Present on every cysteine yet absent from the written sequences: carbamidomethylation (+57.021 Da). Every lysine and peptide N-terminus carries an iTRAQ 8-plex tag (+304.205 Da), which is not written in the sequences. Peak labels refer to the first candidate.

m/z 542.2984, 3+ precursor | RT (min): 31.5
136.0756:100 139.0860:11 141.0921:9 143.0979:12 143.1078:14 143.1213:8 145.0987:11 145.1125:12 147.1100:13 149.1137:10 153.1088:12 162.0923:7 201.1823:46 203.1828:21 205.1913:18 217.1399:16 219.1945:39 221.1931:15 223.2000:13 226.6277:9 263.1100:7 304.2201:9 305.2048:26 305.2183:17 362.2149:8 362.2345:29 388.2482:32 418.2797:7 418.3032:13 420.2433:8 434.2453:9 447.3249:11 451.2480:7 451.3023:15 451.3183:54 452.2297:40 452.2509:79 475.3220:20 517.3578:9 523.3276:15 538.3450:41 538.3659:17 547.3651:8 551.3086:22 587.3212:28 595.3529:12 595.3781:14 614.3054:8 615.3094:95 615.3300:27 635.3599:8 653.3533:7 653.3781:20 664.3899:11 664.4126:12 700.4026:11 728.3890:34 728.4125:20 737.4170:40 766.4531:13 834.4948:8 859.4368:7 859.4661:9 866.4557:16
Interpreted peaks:
imm Y: 136.0756
y1: 451.3183
b1: 452.2509
y2: 538.3450
b2-CH4SO: 551.3086
y7^2: 587.3212
b2: 615.3094
y3-H2O: 635.3599
y3: 653.3781
a3: 700.4026
b3: 728.3890
y4: 766.4531
b4: 859.4368
Top candidate: M(+15.99)YLMLDSK (confidence 0.99)
Mods: oxidation on M1
Chemical formula: C58[13C]14H121N15[15N]2O20S2
Calculated mass: 1623.8826 Da
Mass error: -5.6 ppm
Backbone bonds with an ion: 7 of 7
Protein: Signal transducer and activator of transcription (STAT1, A0ABI7ZKF4)
Measured neutral mass: 1623.873 Da

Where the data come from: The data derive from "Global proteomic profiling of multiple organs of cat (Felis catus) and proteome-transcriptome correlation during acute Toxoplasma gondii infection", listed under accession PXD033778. Taxonomy: Felis catus. Recorded for this sample: time: 7 days post-infection. The protease used was trypsin. These spectra were measured on TripleTOF 5600.